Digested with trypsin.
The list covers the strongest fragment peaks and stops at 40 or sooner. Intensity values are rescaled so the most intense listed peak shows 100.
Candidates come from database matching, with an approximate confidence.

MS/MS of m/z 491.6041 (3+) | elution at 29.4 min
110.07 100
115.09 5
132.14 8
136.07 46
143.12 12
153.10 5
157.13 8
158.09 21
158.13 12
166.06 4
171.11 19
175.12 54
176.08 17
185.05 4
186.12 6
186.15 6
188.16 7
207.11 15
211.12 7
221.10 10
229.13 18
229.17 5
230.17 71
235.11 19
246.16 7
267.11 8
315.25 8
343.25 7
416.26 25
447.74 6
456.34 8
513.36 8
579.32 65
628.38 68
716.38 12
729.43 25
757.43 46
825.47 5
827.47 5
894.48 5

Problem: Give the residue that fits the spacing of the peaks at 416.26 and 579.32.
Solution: The peaks are 163.06 apart, matching tyrosine (Y) with residue mass 163.06.

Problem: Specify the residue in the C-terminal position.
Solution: It is arginine (R).

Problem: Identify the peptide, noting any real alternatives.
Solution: (tmt)-ILGDEHYAVAR [99%]

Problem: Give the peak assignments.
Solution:
110.07	immonium H
230.17	intact tag
628.38	b4
579.32	y5
175.12	y1
136.07	immonium Y
757.43	b5
416.26	y4
729.43	a5
158.09	y1-NH3
235.11	int YA
171.11	int LG
229.13	y2-NH3
207.11	int YA-CO
716.38	y6
143.12	int LG-CO
513.36	b3
315.25	a1
456.34	b2
267.11	int EH
246.16	y2
343.25	b1
447.74	b6++
894.48	b6

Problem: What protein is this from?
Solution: ATP synthase subunit beta (HaLaN_08884, A0A699Z1C8, Haematococcus lacustris), residues 382 to 392 (other genes whose proteins hold it: 2).